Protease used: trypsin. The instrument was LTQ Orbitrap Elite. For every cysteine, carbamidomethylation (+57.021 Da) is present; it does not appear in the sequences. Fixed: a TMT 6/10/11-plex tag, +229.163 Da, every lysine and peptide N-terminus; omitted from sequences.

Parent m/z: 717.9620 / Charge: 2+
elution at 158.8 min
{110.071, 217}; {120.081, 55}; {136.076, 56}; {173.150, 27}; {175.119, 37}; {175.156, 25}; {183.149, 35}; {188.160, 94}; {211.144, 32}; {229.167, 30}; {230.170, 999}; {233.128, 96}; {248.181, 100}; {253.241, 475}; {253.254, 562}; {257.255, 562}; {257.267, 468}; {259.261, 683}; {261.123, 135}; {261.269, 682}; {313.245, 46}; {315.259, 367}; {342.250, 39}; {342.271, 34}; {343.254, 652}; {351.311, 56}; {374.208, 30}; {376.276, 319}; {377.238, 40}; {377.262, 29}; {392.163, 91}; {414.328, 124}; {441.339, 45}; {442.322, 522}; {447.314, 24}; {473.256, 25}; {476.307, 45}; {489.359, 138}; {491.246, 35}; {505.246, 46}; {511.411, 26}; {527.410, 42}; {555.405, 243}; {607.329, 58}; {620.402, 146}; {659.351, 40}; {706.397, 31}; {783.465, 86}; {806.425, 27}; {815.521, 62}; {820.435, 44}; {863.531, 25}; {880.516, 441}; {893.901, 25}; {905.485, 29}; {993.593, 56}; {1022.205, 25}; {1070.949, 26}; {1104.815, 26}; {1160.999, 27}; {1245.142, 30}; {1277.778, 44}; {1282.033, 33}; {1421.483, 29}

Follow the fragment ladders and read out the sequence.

Since the precursor at m/z 717.9620 has charge 2+, its neutral mass is 1433.909 Da.

y ions read from the C-terminal end; the starting point is water plus a proton (19.018):
y1 376.276: +357.258 = K(+229.16)
y2 489.359: +113.083 = L/I
y3 620.402: +131.043 = M
y4 783.465: +163.063 = Y
y5 880.516: +97.051 = P
y6 993.593: +113.077 = L/I
From the final y ion to the whole peptide (MH+): 441.32 = perhaps L/I + V, after taking off the terminal +229.16 (order unknown)

b ladder, starting at 1.007 for a proton, read from the N-terminus:
b1 343.254: +342.247 = L/I with the terminal +229.16
b2 442.322: +99.068 = V
b3 555.405: +113.083 = L/I
b5 815.521: +260.116 = perhaps L/I + M(+15.99), or P + Y (order unknown)
Spacing between the final b ion and MH+ minus water: 601.39 = an unassigned stretch

For the matched peptide, LVLPYMIK, the calculated mass is 1433.909 Da. Telling L from I takes more than these masses.

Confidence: 99%
Fragment ions: 136.076 (immonium Y) | 230.170 (whole tag) | 315.259 (a1) | 343.254 (b1) | 374.208 (internal LPY) | 376.276 (y1) | 392.163 (internal PYM) | 414.328 (a2) | 442.322 (b2) | 489.359 (y2) | 505.246 (internal LPYM) | 527.410 (a3) | 555.405 (b3) | 620.402 (y3) | 783.465 (y4) | 815.521 (b5) | 880.516 (y5) | 993.593 (y6)